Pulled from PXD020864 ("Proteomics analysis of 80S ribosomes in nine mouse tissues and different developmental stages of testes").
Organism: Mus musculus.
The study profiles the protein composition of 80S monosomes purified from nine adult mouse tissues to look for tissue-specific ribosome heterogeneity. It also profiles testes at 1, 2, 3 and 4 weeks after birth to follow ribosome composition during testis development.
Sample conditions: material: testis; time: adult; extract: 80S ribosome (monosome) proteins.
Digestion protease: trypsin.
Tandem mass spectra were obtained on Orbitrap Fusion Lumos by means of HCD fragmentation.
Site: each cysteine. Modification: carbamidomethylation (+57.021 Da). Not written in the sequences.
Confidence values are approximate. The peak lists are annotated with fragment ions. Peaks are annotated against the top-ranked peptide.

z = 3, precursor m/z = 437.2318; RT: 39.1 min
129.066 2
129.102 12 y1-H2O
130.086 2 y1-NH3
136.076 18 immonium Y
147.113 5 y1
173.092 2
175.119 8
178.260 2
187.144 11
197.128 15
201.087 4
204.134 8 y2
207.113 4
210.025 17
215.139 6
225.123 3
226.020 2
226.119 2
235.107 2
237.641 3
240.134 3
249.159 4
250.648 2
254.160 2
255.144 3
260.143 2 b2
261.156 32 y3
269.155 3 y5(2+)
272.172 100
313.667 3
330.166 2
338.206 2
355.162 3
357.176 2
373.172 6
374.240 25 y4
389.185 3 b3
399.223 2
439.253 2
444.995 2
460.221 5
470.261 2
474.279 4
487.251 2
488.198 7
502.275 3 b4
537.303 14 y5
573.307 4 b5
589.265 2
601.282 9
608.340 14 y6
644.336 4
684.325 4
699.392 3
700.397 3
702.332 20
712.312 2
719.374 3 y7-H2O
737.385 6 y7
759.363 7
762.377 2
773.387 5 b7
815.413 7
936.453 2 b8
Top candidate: MKEIAEAYLGGK (0.99)
Modified residues: none
Molecular formula: C58H96N14O18S
Theoretical neutral mass: 1308.6748 Da
Explained intensity: 35%
Stretches of unproven order: M1-K2